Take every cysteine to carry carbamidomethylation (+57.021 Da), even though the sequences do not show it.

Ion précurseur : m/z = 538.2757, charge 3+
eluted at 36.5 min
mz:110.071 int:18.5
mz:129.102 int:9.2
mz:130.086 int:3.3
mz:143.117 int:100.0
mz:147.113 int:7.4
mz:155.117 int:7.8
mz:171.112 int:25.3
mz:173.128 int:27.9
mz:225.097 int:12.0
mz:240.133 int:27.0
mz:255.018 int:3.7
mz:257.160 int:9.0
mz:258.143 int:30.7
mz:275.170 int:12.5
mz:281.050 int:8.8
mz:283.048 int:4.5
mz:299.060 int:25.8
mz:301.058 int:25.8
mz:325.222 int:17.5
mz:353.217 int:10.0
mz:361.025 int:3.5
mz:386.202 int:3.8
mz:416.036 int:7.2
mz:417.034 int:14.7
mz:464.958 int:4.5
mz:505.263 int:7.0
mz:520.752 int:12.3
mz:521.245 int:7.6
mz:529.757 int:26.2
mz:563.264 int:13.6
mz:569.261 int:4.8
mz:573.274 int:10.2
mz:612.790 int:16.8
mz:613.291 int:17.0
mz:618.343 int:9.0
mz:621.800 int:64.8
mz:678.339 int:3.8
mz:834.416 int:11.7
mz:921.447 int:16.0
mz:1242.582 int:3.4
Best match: GLSIPSHSSELTEQK
Confidence: almost certain
Mods: none
Formula: C68H113N19O26
Calculated monoisotopic mass: 1611.8104 Da
Precursor error: -3.2 ppm
Explained intensity: 74%
Source protein: RPA-interacting protein (RPAIN, Q86UA6)
Residues: 157-171
Protein's organism: Homo sapiens
Observed mass: 1611.805 Da
Peak identities:
mz:110.071 int:18.5 [imm. H]
mz:129.102 int:9.2 [y1-H2O]
mz:130.086 int:3.3 [y1-NH3]
mz:143.117 int:100.0 [a2]
mz:147.113 int:7.4 [y1]
mz:155.117 int:7.8 [n/a]
mz:171.112 int:25.3 [b2]
mz:173.128 int:27.9 [n/a]
mz:225.097 int:12.0 [int SH]
mz:240.133 int:27.0 [b3-H2O]
mz:255.018 int:3.7 [n/a]
mz:257.160 int:9.0 [y2-H2O]
mz:258.143 int:30.7 [b3]
mz:275.170 int:12.5 [y2]
mz:281.050 int:8.8 [n/a]
mz:283.048 int:4.5 [n/a]
mz:299.060 int:25.8 [n/a]
mz:301.058 int:25.8 [n/a]
mz:325.222 int:17.5 [n/a]
mz:353.217 int:10.0 [b4-H2O]
mz:361.025 int:3.5 [n/a]
mz:386.202 int:3.8 [y3-H2O]
mz:416.036 int:7.2 [n/a]
mz:417.034 int:14.7 [n/a]
mz:464.958 int:4.5 [n/a]
mz:505.263 int:7.0 [y4]
mz:520.752 int:12.3 [y9-H2O++]
mz:521.245 int:7.6 [y9-NH3++]
mz:529.757 int:26.2 [y9++]
mz:563.264 int:13.6 [n/a]
mz:569.261 int:4.8 [n/a]
mz:573.274 int:10.2 [y10++]
mz:612.790 int:16.8 [y11-H2O++]
mz:613.291 int:17.0 [y11-NH3++]
mz:618.343 int:9.0 [y5]
mz:621.800 int:64.8 [y11++]
mz:678.339 int:3.8 [y12++]
mz:834.416 int:11.7 [y7]
mz:921.447 int:16.0 [y8]
mz:1242.582 int:3.4 [y11]

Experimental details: Source species: Homo sapiens. Fragmentation used: HCD.